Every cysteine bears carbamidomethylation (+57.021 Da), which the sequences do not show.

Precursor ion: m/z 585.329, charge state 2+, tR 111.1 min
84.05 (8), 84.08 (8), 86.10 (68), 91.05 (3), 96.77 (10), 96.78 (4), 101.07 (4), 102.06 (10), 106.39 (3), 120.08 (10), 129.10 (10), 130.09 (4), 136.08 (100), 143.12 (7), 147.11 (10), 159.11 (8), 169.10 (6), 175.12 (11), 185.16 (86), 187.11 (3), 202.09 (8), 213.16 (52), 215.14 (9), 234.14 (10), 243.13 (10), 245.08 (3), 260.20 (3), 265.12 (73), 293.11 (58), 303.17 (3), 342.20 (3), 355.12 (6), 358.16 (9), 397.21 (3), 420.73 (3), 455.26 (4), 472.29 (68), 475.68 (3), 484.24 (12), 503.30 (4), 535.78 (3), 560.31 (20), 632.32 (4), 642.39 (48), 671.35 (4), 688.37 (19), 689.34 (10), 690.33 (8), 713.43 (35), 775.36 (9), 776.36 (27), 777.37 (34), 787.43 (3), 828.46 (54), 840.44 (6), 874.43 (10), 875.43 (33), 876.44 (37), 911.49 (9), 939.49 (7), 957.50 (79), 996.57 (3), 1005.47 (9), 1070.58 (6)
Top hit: VLEDAGLPVTR - 0.99
Theoretical neutral mass: 1168.6452 Da
Share of listed intensity explained: 48%
Backbone bonds with an ion: 7 of 10
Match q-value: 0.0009
Order taken from the database: G6-L7, P8-T10
Fragment matches: a2 185.16, y9 957.50, imm L/I 86.10, y4 472.29, y8 828.46, b2 213.16, y6 642.39, y7 713.43, y1 175.12, int LE 243.13, imm E 102.06, int LE-CO 215.14, int LED 358.16, imm E-H2O 84.05, y9-H2O 939.49, y10 1070.58, y4-NH3 455.26, int ED 245.08, b3 342.20
Probably mixed in: YEVSGFSYSK, 2+, precursor 583.77. Ions: y1 147.11, y2 234.14, b2 293.11, y3 397.21, y4 484.24, y7 775.36, y8 874.43

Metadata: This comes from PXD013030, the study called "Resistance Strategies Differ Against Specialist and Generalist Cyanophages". Recorded for this sample: organism: Synechococcus; treatment: cyanophage infection. Enzyme: trypsin. The peptide ions were fragmented by HCD; the mass spectrometer was Q Exactive.